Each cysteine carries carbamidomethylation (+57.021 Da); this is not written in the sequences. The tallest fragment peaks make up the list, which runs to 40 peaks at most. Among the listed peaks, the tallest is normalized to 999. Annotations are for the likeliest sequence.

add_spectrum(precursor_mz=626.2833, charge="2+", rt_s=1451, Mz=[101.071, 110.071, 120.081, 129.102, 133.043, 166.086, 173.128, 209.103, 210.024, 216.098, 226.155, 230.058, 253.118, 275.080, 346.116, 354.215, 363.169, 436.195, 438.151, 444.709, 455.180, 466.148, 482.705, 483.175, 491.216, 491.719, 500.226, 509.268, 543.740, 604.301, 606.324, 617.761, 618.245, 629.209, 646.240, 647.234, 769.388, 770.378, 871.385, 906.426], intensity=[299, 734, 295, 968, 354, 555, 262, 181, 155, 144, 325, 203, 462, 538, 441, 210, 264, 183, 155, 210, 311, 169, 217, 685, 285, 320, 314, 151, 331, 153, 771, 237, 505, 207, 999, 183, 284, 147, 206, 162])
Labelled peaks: 646.24 is b(5), 606.32 is y(5), 110.07 is H immonium, 483.18 is b(4), 166.09 is y(1), 275.08 is b(2), 618.25 is a(5), 253.12 is y(2), 346.12 is b(3), 133.04 is a(1), 543.74 is b(9)(2+), 226.16 is internal-PK, 491.72 is b(8)-NH3(2+), 500.23 is b(8)(2+), 455.18 is a(4), 101.07 is Q immonium, 120.08 is F immonium, 491.22 is b(8)-H2O(2+), 769.39 is y(6), 363.17 is y(3)-H2O, 617.76 is p-NH3(2+), 354.22 is internal-PKQ, 629.21 is b(5)-NH3, 871.39 is b(7), 436.20 is b(7)(2+), 209.10 is internal-AH, 466.15 is b(4)-NH3, 509.27 is y(4), 216.10 is internal-QS
Candidates:
1. CNAHYPKQSF, very strong
PTMs: only the fixed ones
Share of listed intensity explained: 79%
Cleavages seen: 8 of 9
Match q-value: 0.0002
Precursor neutral mass: 1250.552 Da
Order taken from the database: C1-N2

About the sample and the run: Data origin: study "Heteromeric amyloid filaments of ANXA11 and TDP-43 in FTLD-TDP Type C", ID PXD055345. This sample is of Homo sapiens origin. Sample conditions: material: prefrontal cortex, sarkosyl-insoluble filament extract; clinical group: FTLD-TDP type C; extract: sarkosyl-insoluble, chymotrypsin digest; fraction: 2. Digestion: chymotrypsin. Setup: Q Exactive Plus, HCD.